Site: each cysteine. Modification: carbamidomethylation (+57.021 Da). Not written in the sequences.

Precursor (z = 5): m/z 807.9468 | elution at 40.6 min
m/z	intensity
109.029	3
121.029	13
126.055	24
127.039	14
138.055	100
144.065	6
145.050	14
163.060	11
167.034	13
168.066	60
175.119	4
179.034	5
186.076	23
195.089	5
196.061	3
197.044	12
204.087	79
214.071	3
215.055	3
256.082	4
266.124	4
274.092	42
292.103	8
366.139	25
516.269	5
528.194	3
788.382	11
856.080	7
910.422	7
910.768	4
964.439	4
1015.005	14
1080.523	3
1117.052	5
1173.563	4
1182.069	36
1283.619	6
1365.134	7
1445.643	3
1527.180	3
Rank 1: GHAHLAALVNHESYNFSHR carrying about 1874 Da of N-glycan of unsettled composition, taking the precursor as the M+2 isotope peak, probability 90%
Precursor neutral mass: 4034.698 Da
Peaks accounted for:
138.055  HexNAc fragment oxonium
144.065  HexNAc fragment oxonium
168.066  HexNAc-2H2O oxonium
175.119  y1
186.076  HexNAc-H2O oxonium
195.089  b2
204.087  HexNAc oxonium
266.124  b3
366.139  HexHexNAc oxonium
516.269  b5
528.194  Hex2HexNAc oxonium
788.382  Y1^3
856.080  Y2^3
910.422  y7
1080.523  Y0^2
1182.069  Y1^2
1283.619  Y2^2
1445.643  Y4^2

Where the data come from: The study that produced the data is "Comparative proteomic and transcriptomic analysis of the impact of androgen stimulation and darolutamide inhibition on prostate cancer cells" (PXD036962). Derived from Homo sapiens. Conditions of this sample: strain: VCaP; material: prostate cancer cell line. Digestion of the proteins employed trypsin. The instrument was Q Exactive Plus, and the fragmentation method was HCD.